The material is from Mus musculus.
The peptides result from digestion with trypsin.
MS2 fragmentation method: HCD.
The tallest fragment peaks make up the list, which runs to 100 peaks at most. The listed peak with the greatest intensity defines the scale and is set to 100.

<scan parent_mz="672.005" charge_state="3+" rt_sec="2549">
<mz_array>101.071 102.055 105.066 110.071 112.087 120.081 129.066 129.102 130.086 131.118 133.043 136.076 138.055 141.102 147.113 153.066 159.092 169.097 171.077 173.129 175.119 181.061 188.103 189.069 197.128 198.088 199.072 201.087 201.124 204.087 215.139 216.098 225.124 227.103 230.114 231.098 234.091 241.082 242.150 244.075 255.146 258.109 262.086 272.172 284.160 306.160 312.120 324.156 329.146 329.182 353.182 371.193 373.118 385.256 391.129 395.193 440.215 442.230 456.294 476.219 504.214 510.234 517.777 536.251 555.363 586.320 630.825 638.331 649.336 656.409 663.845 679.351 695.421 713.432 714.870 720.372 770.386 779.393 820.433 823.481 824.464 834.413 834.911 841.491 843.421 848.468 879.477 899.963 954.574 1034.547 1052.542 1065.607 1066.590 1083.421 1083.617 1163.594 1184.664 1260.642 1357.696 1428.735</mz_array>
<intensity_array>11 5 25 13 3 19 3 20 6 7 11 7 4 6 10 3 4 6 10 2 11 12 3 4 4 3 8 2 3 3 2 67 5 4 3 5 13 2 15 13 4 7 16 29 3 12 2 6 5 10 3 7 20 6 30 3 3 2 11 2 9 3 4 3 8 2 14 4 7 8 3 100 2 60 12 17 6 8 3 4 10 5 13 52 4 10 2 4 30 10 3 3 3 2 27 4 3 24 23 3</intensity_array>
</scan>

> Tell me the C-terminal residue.
R (arginine).

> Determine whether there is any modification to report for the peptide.
No, nothing to report.

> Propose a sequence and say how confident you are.
SQLQEAPPEWKALTEMR
Chance of being right: 99%

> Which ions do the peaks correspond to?
175.119 is y1 | 306.160 is y2 | 536.251 is y4 | 649.336 is y5 | 720.372 is y6 | 848.468 is y7 | 1034.547 is y8 | 517.777 is y8(2+) | 1163.594 is y9 | 1260.642 is y10 | 630.825 is y10(2+) | 1357.696 is y11 | 679.351 is y11(2+) | 1428.735 is y12 | 714.870 is y12(2+) | 779.393 is y13(2+) | 843.421 is y14(2+) | 899.963 is y15(2+) | 216.098 is b2 | 329.182 is b3 | 770.386 is y13-H2O(2+) | 834.911 is y14-NH3(2+) | 198.088 is b2-H2O | 199.072 is b2-NH3 | 440.215 is b4-NH3 | 188.103 is a2 | 324.156 is int(PPE) | 329.146 is int(QEA) | 353.182 is int(LQE-H2O) | 371.193 is int(LQE) | 395.193 is int(EAPP) | 442.230 is int(LQEA) | 510.234 is int(PPEW) | 638.331 is int(PPEWK) | 101.071 is imm(Q) | 102.055 is imm(E) | 112.087 is imm(R-NH3) | 159.092 is imm(W)